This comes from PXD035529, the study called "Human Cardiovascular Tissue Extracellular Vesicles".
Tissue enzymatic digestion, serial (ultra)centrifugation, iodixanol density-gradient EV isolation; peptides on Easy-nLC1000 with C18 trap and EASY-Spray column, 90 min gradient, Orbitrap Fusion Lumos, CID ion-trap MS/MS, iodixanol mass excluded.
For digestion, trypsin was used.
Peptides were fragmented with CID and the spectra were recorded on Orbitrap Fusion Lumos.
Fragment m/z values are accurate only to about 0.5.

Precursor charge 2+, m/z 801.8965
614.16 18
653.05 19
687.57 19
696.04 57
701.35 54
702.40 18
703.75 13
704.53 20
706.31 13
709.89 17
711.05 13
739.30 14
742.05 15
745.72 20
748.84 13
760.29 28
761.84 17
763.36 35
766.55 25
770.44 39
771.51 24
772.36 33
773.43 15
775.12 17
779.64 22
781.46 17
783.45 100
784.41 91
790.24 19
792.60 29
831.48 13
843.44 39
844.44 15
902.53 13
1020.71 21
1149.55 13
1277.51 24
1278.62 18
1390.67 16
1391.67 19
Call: IVIGM[Dioxidation]DVAASEFYR (0.85)
Modified residues: dioxidation on M5
Elemental formula: C71H111N17O23S
Monoisotopic mass: 1601.7759 Da
Share of listed intensity explained: 35%
Bond coverage: 6 of 13
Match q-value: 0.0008
Protein match: Gamma-enolase (ENO2, P09104)
Precursor neutral mass: 1601.778 Da
What each peak is: y4 614.16; y5 +S 701.35; y6 +A 772.36; y7 +A 843.44; y11 1277.51; y12 +I 1390.67; y12++ 696.04; b7 760.29; b8 +A 831.48; b9 +A 902.53; y5 iso1 702.40; y6 iso1 773.43; y7 iso1 844.44; y11 iso1 1278.62